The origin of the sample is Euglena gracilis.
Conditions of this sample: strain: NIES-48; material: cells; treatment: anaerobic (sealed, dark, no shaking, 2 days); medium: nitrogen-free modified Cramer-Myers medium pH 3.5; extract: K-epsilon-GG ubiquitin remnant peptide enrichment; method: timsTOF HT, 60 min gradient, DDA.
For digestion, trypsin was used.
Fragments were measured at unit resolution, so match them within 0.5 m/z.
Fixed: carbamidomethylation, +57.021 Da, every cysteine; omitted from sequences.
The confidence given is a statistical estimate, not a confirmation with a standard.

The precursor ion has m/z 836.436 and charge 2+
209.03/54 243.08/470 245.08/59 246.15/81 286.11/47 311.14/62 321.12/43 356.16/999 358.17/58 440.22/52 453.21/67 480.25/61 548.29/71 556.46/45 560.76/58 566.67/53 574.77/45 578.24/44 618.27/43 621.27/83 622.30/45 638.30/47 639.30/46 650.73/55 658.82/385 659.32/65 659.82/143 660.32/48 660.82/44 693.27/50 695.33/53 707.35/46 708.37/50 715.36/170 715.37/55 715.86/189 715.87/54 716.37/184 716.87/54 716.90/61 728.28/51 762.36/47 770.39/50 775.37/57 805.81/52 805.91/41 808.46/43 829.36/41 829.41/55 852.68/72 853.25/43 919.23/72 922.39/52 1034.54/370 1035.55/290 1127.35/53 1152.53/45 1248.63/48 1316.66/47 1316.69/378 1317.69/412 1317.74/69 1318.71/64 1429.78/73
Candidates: {"NQLPANPENTIYAVK": 0.99}
Chemical formula: C74H118N20O24
Explained intensity: 54%
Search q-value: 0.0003
Source protein: Heat shock 70 kDa protein (HSPA-5, A0AA51YE97)
Location: 81-95
Observed mass: 1670.857 Da
Residues whose order the peaks leave open: N1-Q2, P7-E8, N9-I11, Y12-A13, V14-K15
Peak annotations: 243.08 (b2+), 246.15 (y2+), 356.16 (b3+), 453.21 (b4+), 480.25 (y4+), 574.77 (y10++), 621.27 (b6-NH3+), 622.30 (b6-NH3+ isotope), 638.30 (b6+), 658.82 (y12++), 707.35 (a7+), 715.86 (y13++), 808.46 (y7+), 1034.54 (y9+), 1035.55 (y9+ isotope), 1316.69 (y12+), 1429.78 (y13+)